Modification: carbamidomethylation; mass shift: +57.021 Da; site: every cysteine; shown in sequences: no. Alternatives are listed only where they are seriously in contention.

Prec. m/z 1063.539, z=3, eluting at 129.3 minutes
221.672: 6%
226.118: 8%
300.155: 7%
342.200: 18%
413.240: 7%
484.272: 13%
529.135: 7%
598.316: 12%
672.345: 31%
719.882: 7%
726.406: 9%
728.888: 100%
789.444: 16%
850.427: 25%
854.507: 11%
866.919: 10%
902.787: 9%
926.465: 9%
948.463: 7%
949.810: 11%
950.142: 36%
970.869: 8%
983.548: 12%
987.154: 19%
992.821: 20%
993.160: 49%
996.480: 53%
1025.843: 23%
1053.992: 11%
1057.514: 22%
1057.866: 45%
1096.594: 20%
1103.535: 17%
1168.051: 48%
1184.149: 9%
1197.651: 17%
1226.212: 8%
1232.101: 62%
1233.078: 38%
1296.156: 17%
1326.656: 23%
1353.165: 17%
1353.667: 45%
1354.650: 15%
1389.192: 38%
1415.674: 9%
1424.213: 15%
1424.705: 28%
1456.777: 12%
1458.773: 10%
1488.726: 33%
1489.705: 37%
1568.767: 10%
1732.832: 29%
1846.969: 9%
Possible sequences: {"IVEAANKKEVDYEAGDIPTEWEAWIRR": 0.99}
Calculated monoisotopic mass: 3187.5938 Da
Share of listed intensity explained: 76%
Backbone bonds with an ion: 14 of 26
Protein's organism: Homo sapiens
Precursor neutral mass: 3187.595 Da
Residues the ladder does not order: Y12-E13, A14-D16, P18-R27
Peak assignments: 728.89 y11 2+, 1232.10 y20 2+, 996.48 y16 2+, 993.16 y25 3+ iso1, 1168.05 y19 2+, 1353.67 y22 2+ iso1, 1057.87 prec-NH3 3+, 950.14 y24 3+ iso1, 1488.73 y25 2+, 672.35 y10 2+, 1732.83 b16, 1424.71 y24 2+ iso1, 850.43 y14 2+, 1326.66 y10-NH3, 1025.84 y26 3+, 1057.51 prec-H2O 3+, 992.82 y25 3+, 342.20 b3, 1296.16 y21 2+, 1103.54 y18 2+, 1353.17 y22 2+, 1197.65 b11, 1424.21 y24 2+, 484.27 b5, 598.32 b6, 983.55 b9, 1456.78 y11, 949.81 y24 3+, 1053.99 y17 2+, 854.51 b8, 866.92 b16 2+, 1415.67 y24-NH3 2+, 726.41 b7, 719.88 y11-H2O 2+, 300.16 int VEA, 413.24 b4

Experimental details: The study's record names Homo sapiens and Mus musculus. Protein cleavage by trypsin. MS/MS acquired on Q Exactive.